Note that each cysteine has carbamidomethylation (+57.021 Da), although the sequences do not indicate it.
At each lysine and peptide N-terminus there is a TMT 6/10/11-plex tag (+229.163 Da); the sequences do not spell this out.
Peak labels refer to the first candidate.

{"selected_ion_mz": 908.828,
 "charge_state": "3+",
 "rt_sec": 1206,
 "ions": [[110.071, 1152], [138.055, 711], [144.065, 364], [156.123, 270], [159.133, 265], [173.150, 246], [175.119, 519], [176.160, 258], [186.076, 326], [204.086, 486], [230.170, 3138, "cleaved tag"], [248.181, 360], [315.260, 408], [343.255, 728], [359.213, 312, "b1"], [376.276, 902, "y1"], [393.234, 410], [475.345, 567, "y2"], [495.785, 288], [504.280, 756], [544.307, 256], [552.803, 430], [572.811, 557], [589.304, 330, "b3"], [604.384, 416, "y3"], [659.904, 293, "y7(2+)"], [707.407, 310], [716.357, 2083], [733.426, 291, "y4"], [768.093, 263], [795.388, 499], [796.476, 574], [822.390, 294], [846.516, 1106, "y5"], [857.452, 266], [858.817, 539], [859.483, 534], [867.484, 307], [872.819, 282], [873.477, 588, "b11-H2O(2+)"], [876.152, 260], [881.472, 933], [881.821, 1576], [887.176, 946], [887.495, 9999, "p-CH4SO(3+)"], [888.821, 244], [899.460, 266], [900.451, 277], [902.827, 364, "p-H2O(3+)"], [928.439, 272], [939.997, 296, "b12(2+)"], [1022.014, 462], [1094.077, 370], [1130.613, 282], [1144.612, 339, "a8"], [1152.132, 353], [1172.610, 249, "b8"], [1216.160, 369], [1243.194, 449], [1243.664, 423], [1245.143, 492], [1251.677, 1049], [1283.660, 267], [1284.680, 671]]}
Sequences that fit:
1. ETEGLRQEM(+15.99)SKDLEEVK 90%
Chemical formula: C107[13C]12H201N26[15N]3O40S; Calculated monoisotopic mass: 2723.4620 Da; Matched intensity: 44%; Cleavages seen: 9 of 16; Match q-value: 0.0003; Source protein: Apolipoprotein A-I (APOA1, P02647); Organism: Homo sapiens; Neutral mass: 2723.462 Da

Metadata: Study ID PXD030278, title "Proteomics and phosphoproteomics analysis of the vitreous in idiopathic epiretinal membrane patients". Sample: Homo sapiens. Recorded for this sample: material: vitreous humor. Protease used: trypsin. Spectra were acquired by HCD fragmentation; the instrument was Orbitrap Exploris 480.